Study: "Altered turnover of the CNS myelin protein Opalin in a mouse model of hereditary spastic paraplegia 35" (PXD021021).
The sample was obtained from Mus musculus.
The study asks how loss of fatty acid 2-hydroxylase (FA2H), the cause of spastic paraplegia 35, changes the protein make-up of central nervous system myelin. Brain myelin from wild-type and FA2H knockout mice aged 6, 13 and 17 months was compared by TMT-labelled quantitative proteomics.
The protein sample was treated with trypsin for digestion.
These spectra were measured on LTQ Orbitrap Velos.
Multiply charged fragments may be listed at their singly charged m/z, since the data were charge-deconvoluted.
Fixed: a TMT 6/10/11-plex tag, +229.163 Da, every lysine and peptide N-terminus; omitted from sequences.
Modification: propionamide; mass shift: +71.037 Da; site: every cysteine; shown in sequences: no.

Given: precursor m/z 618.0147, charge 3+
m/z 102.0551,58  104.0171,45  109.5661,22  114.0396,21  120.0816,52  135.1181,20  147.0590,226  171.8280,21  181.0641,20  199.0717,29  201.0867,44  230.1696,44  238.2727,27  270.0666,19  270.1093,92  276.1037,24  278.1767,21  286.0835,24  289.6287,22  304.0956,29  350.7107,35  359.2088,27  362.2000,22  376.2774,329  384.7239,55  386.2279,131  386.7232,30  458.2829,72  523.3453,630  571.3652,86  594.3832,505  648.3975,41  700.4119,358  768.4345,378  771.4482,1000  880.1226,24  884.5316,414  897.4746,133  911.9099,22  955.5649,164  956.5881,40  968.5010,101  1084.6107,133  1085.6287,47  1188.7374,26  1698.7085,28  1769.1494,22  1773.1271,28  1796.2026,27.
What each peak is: 102.0551 (immonium E); 120.0816 (immonium F); 201.0867 (int. EA); 230.1696 (tag ion); 276.1037 (int. EC-CO); 304.0956 (int. EC); 376.2774 (y1); 384.7239 (y4^2+); 458.2829 (b2); 523.3453 (y2); 571.3652 (b3); 594.3832 (y3); 700.4119 (b4); 768.4345 (y4); 771.4482 (b5); 884.5316 (b6); 897.4746 (y5); 955.5649 (b7); 968.5010 (y6); 1084.6107 (b8)
Rank 1: EVIEAIAECAFK (99%)
Modified residues: only the fixed ones
Molecular formula: C78[13C]8H140N16[15N]2O24S
Theoretical neutral mass: 1851.0218 Da
Intensity explained: 80%
Backbone bonds with an ion: 10 of 11
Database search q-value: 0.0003
Precursor neutral mass: 1851.022 Da